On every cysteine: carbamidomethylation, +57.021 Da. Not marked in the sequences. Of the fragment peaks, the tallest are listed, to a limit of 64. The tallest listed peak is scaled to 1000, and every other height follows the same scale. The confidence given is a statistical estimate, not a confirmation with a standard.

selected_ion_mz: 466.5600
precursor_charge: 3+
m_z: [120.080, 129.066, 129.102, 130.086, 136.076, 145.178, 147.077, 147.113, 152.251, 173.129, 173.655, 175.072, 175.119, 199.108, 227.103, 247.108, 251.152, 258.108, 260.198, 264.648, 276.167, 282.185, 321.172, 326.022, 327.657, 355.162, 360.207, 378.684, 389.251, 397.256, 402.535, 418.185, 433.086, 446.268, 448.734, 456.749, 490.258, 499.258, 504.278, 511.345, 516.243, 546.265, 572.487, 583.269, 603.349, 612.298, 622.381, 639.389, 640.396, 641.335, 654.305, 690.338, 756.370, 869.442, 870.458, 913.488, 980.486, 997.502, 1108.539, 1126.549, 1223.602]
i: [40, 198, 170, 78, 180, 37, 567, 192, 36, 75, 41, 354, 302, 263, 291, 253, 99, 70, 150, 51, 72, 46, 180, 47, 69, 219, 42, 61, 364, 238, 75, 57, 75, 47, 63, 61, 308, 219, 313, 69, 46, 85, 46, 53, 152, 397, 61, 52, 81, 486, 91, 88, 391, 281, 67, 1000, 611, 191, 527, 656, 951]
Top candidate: SSPEQLDHDLTR
Probability correct: 99%
Elemental formula: C57H92N18O23 | Calculated monoisotopic mass: 1396.6583 Da | Error: -0.1 ppm | Share of listed intensity explained: 60% | Bonds covered: 10 of 11 | Protein: Uncharacterized protein LOC113505691 isoform X1 (LOC113505691, A0A7E5WUS7) | Position in protein: 304-315 | Residues the ladder does not order: none
Annotation: y1 at 175.119; y2 at 276.167; y3 at 389.251; y4 at 504.278; y5 at 641.335; y5 2+ at 321.172; y6 at 756.370; y6 2+ at 378.684; y7 at 869.442; y8 at 997.502; y8 2+ at 499.258; y9 at 1126.549; y10 at 1223.602; b2 at 175.072; y8-NH3 at 980.486; y9-H2O at 1108.539; a2 at 147.077; int PE-CO at 199.108; int PE at 227.103; int EQ at 258.108; int PEQ at 355.162; int PEQLD at 583.269

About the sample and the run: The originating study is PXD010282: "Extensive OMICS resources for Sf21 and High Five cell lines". The study's record names Spodoptera frugiperda and Trichoplusia ni. Recorded for this sample: strain: High Five; material: cells; extract: tryptic peptides, high pH reversed-phase prefractionated; method: MaxQuant Andromeda peak list, HCD FTMS. Proteins were digested with trypsin. Note that fragments of known charge are reported as if singly charged.